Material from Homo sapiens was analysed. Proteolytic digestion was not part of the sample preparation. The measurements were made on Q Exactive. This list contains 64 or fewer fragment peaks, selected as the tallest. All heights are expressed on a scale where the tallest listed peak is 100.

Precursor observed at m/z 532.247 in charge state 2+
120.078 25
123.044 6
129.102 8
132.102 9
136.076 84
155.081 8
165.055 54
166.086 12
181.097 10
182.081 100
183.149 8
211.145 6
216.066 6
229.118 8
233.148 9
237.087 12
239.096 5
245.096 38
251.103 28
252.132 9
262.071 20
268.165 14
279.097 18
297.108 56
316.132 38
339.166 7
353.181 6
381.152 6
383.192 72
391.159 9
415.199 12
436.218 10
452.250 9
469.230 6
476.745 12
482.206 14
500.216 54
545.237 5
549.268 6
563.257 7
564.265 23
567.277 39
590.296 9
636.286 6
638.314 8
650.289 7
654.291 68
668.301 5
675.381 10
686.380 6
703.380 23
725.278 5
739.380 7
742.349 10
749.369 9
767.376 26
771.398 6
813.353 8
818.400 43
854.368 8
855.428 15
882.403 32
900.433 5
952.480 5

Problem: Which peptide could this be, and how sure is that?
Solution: M(+15.99)PAPSPGLDY
Posterior probability: 98%

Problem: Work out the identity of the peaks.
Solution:
Imm-Y 136.076
internal-PG 155.081
b2-CH4SO 181.097
y1 182.081
internal-LD 229.118
b2 245.096
b3-CH4SO 252.132
internal-PGL 268.165
y2-H2O 279.097
y2 297.108
b3 316.132
internal-PSPG 339.166
internal-PAPS 353.181
internal-PGLD 383.192
b5-CH4SO 436.218
internal-PSPGL 452.250
b5-H2O 482.206
b5 500.216
y5 564.265
internal-PSPGLD 567.277
b7-CH4SO 590.296
b7-H2O 636.286
b7 654.291
b8-CH4SO 703.380
a8 739.380
b8-H2O 749.369
b8 767.376
b9-CH4SO 818.400
b9 882.403

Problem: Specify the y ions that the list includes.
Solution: y1, y2 and y5.